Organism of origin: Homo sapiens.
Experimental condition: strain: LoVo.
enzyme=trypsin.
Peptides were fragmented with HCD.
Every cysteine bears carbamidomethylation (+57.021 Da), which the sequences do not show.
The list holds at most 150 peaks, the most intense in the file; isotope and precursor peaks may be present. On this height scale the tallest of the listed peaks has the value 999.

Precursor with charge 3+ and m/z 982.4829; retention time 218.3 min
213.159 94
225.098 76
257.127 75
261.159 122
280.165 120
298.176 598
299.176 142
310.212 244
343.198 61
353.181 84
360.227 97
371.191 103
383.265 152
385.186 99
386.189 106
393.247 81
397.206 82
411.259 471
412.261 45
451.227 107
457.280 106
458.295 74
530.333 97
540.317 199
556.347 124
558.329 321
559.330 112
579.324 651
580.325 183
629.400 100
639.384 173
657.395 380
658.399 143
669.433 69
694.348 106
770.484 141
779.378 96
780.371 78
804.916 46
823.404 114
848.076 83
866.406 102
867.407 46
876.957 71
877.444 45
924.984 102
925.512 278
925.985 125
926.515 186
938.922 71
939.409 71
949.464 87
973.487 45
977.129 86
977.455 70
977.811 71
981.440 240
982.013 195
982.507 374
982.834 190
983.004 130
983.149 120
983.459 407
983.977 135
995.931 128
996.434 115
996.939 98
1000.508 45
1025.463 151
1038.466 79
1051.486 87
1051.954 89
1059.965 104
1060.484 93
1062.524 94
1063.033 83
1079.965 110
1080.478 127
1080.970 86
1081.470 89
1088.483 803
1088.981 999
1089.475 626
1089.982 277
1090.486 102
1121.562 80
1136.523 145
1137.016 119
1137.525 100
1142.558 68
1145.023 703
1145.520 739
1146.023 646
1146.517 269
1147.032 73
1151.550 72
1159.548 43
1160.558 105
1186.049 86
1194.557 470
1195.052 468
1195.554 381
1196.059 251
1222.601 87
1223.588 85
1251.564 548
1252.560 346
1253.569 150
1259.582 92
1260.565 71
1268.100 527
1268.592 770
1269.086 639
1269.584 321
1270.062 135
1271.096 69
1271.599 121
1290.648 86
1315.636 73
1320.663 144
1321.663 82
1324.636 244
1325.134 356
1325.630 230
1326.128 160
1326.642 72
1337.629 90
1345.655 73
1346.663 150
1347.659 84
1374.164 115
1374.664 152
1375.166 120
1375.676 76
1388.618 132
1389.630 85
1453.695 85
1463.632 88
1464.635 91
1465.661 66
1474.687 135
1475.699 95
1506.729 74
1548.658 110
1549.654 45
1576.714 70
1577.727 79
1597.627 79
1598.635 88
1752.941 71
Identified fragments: 579.32 -> y4; 694.35 -> y5 +D; 823.40 -> y6 +E; 1025.46 -> y8 +AM; 1251.56 -> y10 +PE; 1388.62 -> y11 +H; 1548.66 -> y12 +C; 938.92 -> y15^2+ +SLQ; 995.93 -> y16^2+ +N; 1059.97 -> y17^2+ +Q; 1088.48 -> y18^2+ +G; 1145.02 -> y19^2+ +I; 1194.56 -> y20^2+ +V; 1268.10 -> y21^2+ +F; 1324.64 -> y22^2+ +L; 1374.16 -> y23^2+ +V; 298.18 -> b3 +TPV; 411.26 -> b4 +L; 558.33 -> b5 +F; 657.40 -> b6 +V; 770.48 -> b7 +I; 1136.52 -> y9-18; 1079.97 -> y18-17^2+; 1186.05 -> y20-17^2+; 1259.58 -> y21-17^2+; 1315.64 -> y22-18^2+; 280.17 -> b3-18; 393.25 -> b4-18; 540.32 -> b5-18; 639.38 -> b6-18; 383.27 -> a4; 530.33 -> a5; 629.40 -> a6; 213.16 -> internal VL; 261.16 -> internal LF; 310.21 -> internal PVL; 360.23 -> internal VLF; 457.28 -> internal PVLF; 556.35 -> internal PVLFV; 669.43 -> internal PVLFVI; 299.18 -> b3 M+1; 412.26 -> b4 M+1; 559.33 -> b5 M+1; 580.33 -> y4 M+1; 658.40 -> b6 M+1; 996.43 -> y16^2+ M+1; 996.94 -> y16^2+ M+2; 1088.98 -> y18^2+ M+1; 1089.48 -> y18^2+ M+2; 1089.98 -> y18^2+ M+3; 1137.53 -> y9-18 M+1; 1145.52 -> y19^2+ M+1; 1146.02 -> y19^2+ M+2; 1146.52 -> y19^2+ M+3; 1195.05 -> y20^2+ M+1; 1195.55 -> y20^2+ M+2; 1196.06 -> y20^2+ M+3; 1252.56 -> y10 M+1; 1253.57 -> y10 M+2; 1268.59 -> y21^2+ M+1; 1269.09 -> y21^2+ M+2; 1269.58 -> y21^2+ M+3; 1325.13 -> y22^2+ M+1; 1325.63 -> y22^2+ M+2; 1326.13 -> y22^2+ M+3; 1374.66 -> y23^2+ M+1; 1375.17 -> y23^2+ M+2; 1375.68 -> y23^2+ M+3; 1389.63 -> y11 M+1; 1549.65 -> y12 M+1
Candidates, best first:
1. TPVLFVIGQNSLQCHPEAMEDFREK: 0.99
Modified residues: only the fixed ones
Formula: C129H201N35O40S2
Share of listed intensity explained: 69%
Precursor neutral mass: 2944.427 Da
Order not shown by the fragments: T1-P2, S11-Q13, P16-E17, A18-M19, F22-K25